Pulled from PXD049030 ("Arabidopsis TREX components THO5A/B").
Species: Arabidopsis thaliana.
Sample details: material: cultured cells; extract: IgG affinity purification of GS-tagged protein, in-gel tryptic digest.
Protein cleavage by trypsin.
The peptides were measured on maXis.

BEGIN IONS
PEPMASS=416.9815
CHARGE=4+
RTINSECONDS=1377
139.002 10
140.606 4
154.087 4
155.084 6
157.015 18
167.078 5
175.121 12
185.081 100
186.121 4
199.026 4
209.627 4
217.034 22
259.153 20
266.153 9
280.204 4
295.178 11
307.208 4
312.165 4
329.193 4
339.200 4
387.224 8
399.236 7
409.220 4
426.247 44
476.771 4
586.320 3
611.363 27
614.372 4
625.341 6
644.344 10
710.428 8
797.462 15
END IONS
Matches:
* KPVSSSGAGPSVGKPPGR, probable
Mods: none
Formula: C71H121N23O23
Precursor error: -2.2 ppm
Intensity explained: 32%
Bond coverage: 7 of 17
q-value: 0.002
Taxon: Arabidopsis thaliana
Annotation:
175.121 → y1
312.165 → y3-NH3
329.193 → y3
399.236 → y8²⁺
409.220 → y4-NH3
426.247 → y4
586.320 → b6
611.363 → y6
710.428 → y7
797.462 → y8